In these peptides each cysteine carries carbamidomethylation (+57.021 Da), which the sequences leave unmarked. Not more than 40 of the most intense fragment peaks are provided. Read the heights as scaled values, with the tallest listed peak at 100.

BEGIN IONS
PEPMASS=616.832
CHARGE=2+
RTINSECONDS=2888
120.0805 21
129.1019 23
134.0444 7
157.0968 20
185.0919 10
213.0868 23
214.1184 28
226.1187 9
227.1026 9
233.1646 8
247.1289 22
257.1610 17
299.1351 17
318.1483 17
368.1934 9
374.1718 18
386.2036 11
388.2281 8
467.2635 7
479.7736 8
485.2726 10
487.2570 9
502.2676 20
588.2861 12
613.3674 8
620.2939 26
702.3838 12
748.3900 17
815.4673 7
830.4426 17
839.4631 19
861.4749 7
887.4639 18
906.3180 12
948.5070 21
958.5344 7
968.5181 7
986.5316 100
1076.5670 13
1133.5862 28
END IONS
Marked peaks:
120.0805	immonium F
129.1019	a2+
134.0444	y1+
157.0968	b2+
214.1184	b3+
227.1026	internal PE
247.1289	y2+
374.1718	internal PEF
467.2635	b6-H2O+
485.2726	b6+
487.2570	internal PEFI
502.2676	internal KPEF
613.3674	b7+
620.2939	y5+
748.3900	y6+
839.4631	b9+
861.4749	y7+
948.5070	y8+
958.5344	a10+
968.5181	b10-H2O+
986.5316	b10+
1076.5670	y10+
1133.5862	y11+
Best hit: VGGASLKPEFID, probability 0.99
Modifications: none | Molecular formula: C56H89N13O18 | Calculated mass: 1231.6449 Da | Intensity explained: 67% | Backbone bonds with an ion: 10 of 11 | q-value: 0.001 | Protein's organism: Hordeum vulgare | Measured neutral mass: 1231.649 Da | Order taken from the database: P8-E9

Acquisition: Organisms in this study: Hordeum vulgare subsp. vulgare and Komagataella phaffii. Was there a digestion step? No, the peptides were measured without protease treatment. The fragmentation method was HCD, and the measurements were made on Orbitrap Fusion Lumos.